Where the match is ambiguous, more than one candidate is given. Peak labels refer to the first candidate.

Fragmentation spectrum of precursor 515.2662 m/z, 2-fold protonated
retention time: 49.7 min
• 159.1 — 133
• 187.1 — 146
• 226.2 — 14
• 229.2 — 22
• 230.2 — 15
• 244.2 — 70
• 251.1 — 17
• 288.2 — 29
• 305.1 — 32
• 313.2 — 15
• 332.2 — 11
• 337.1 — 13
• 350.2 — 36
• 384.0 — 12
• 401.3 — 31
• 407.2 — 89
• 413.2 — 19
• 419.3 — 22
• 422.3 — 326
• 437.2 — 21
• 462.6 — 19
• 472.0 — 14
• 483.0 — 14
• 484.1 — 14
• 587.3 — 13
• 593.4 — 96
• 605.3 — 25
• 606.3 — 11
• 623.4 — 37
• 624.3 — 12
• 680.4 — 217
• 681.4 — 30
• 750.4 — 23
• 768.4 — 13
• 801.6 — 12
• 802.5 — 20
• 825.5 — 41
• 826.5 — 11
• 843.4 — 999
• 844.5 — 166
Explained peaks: {"y2+ +PK": 244.2, "y3+ +Y": 407.2, "y5+ +VS": 593.4, "y6+ +S": 680.4, "y7+ +Y": 843.4, "y7++": 422.3, "b2+ +SV": 187.1, "b3+ +Y": 350.2, "b4+ +S": 437.2, "b6+ +VS": 623.4, "y5-H2O++": 288.2, "y7-H2O+": 825.5, "b4-H2O+": 419.3, "b6-H2O+": 605.3, "a2+": 159.1, "b6-H2O+ isotope": 606.3, "b6+ isotope": 624.3, "y6+ isotope": 681.4, "y7+ isotope": 844.5}
Best hit: SVYSVSYPK (almost certain, 99%)
Formula: C48H72N10O15 | Monoisotopic mass: 1028.5179 Da | From protein: Lipoprotein (mhp378, Q600S6) | Protein positions: 426-434 | Observed mass: 1028.518 Da | Stretches of unproven order: S1-V2, V5-S6, P8-K9

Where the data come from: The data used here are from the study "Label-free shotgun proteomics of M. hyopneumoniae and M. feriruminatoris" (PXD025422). The study covers Mesomycoplasma hyopneumoniae 232 and Mycoplasma feriruminatoris. Sample conditions: strain: 232; material: cells; medium: Hayflick medium without glucose with 0.5% sodium pyruvate; time: 48 h growth. The protease used was trypsin. Fragmentation by CID; spectra measured on LTQ Orbitrap Velos. MS2 resolution: low (0.5 m/z tolerance).